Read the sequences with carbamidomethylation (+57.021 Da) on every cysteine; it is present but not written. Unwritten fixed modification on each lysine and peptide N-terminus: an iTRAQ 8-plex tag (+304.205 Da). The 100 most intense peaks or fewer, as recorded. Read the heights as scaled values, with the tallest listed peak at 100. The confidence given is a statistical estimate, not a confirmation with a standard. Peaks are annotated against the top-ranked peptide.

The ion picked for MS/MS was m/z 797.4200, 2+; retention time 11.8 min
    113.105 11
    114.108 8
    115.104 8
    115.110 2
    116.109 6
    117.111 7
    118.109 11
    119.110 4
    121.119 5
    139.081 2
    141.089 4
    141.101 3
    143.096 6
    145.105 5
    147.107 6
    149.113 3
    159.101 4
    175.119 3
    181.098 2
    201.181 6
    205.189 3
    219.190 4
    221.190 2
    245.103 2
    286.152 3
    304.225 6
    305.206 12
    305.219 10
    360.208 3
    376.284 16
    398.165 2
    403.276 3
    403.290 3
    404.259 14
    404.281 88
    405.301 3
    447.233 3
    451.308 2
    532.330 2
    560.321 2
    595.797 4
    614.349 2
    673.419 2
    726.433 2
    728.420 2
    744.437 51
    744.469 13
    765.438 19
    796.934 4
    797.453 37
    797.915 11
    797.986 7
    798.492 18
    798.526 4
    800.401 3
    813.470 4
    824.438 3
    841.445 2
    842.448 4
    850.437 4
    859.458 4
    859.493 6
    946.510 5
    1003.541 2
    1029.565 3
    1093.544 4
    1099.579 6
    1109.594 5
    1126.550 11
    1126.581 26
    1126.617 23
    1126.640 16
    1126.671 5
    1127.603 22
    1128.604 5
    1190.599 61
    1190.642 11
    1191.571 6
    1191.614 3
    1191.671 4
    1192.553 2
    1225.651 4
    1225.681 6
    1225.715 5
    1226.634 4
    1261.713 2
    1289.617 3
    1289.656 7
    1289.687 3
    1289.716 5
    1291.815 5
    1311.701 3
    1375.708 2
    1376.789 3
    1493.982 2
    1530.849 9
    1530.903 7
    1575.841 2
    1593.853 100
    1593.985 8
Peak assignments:
| m/z | ion |
|---|---|
| 113.105 | tag reporter |
| 114.108 | tag reporter |
| 115.104 | tag reporter |
| 115.110 | tag reporter |
| 116.109 | tag reporter |
| 117.111 | tag reporter |
| 118.109 | tag reporter |
| 119.110 | tag reporter |
| 121.119 | tag reporter |
| 175.119 | y1 |
| 286.152 | y2-NH3 |
| 360.208 | y3 |
| 376.284 | a1 |
| 404.281 | b1 |
| 447.233 | y4 |
| 560.321 | y5 |
| 595.797 | y11++ |
| 726.433 | y7-H2O |
| 744.437 | y7 |
| 765.438 | precursor-CH4SO++ |
| 841.445 | y8-H2O |
| 842.448 | y8-NH3 |
| 850.437 | b5 |
| 859.458 | y8 |
| 946.510 | y9 |
| 1093.544 | y10 |
| 1190.599 | y11 |
Sequences that fit:
- VPM[+15.9949]SN[+0.9840]ALISGQR - 0.99
PTMs: oxidation on M3 and deamidation on N5 | Monoisotopic mass: 1592.8499 Da | Explained intensity: 38% | Cleavages seen: 9 of 11 | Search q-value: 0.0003 | Protein match: Catalase (Ahy_A08g037744, A0A445BRP0) | Species: Arachis hypogaea

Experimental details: The analysed material came from Arachis hypogaea. Sample details: run type: fraction series; material: shell; extract: high-pH reversed-phase peptide fraction; itraq channels: mixed treatment conditions. Cleavage enzyme: trypsin. MS instrument: TripleTOF 5600.